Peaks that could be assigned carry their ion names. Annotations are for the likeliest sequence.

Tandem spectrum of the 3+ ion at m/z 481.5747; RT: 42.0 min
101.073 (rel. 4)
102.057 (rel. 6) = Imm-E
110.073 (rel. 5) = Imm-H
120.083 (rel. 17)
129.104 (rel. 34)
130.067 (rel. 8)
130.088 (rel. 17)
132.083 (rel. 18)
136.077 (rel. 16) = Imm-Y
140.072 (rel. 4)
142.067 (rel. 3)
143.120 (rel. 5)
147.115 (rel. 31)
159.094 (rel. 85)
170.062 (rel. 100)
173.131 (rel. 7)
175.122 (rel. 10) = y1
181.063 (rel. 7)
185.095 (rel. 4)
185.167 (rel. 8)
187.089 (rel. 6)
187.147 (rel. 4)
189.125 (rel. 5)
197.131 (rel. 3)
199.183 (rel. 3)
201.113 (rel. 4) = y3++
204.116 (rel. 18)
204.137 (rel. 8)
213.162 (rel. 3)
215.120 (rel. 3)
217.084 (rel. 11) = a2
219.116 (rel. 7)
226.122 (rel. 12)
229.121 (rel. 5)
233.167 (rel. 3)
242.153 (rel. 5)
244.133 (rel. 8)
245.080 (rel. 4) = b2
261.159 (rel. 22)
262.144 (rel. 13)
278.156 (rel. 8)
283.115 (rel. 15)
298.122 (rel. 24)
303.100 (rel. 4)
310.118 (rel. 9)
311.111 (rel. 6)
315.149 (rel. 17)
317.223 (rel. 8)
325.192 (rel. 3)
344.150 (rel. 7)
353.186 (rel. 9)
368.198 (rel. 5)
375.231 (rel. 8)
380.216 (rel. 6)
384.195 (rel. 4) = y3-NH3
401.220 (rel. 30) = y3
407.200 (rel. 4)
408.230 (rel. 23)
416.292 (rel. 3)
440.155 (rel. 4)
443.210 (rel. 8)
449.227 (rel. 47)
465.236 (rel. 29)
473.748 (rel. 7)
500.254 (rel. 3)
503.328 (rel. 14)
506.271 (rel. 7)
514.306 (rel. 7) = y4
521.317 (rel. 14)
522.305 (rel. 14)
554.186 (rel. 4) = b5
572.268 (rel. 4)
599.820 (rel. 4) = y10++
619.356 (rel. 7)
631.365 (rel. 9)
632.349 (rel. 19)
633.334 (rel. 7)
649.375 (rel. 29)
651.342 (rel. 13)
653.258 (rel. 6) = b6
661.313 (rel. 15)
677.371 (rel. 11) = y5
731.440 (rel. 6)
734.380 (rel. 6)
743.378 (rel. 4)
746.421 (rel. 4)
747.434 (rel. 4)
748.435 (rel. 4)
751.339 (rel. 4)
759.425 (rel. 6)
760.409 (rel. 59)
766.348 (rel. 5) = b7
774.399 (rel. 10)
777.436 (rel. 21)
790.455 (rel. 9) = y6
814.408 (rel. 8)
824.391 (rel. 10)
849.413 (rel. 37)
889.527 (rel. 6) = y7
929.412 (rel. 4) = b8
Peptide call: DEN[Deamidated]GHVIYLPER
Confidence: highly likely, 85%
Close rivals: something unlisted, less likely, 15%
Elemental formula: C63H95N17O22 | Precursor mass error: +12.8 ppm | Cleavages seen: 7 of 11 | Neutral mass: 1441.702 Da | Stretches of unproven order: D1-E2, N3-H5, P10-E11

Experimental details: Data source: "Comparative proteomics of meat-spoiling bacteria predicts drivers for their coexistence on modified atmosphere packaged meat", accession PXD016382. Recorded for this sample: material: bacterial cells; medium: meat simulation medium; time: exponential growth phase. The proteins had been digested by trypsin. MS instrument: Q Exactive HF-X | fragmentation: HCD.